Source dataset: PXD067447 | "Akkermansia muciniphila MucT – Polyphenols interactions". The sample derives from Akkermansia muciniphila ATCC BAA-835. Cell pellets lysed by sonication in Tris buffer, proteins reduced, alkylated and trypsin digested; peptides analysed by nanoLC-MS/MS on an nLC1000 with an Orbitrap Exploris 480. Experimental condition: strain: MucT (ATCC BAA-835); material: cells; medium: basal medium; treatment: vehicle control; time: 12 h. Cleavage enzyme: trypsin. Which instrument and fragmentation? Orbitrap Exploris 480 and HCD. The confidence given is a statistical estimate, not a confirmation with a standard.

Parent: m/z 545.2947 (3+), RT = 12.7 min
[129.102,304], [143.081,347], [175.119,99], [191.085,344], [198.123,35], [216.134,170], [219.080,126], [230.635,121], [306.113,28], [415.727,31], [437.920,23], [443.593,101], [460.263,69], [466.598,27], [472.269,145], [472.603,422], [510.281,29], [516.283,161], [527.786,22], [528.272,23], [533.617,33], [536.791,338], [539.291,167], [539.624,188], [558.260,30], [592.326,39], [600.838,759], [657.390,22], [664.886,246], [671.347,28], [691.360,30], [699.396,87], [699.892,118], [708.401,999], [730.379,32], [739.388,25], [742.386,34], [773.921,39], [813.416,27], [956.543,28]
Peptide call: SMSKKELAALDRER (firm)
PTMs: none
Elemental formula: C67H120N22O23S
Share of listed intensity explained: 91%
From protein: Small ribosomal subunit protein uS2 (rpsB, B2UPX6)
Position in protein: 128-141
Organism: Akkermansia muciniphila
Observed mass: 1632.862 Da
Peaks accounted for:
708.401 → y12++
600.838 → y10++
472.603 → y12+++
143.081 → int AA
191.085 → a2
536.791 → y9++
664.886 → y11++
539.624 → prec-NH3+++
216.134 → int SK
539.291 → prec-H2O+++
516.283 → y13+++
472.269 → y8++
219.080 → b2
230.635 → y3++
699.892 → y12-NH3++
443.593 → y11+++
175.119 → y1
699.396 → y12-H2O++
460.263 → y3
592.326 → y10-NH3++
773.921 → y13++
198.123 → int SK-H2O
742.386 → y6-NH3
730.379 → b13++
415.727 → y7++
558.260 → y4-NH3
306.113 → b3
671.347 → y5-NH3
813.416 → y7-NH3
528.272 → y9-NH3++
527.786 → y9-H2O++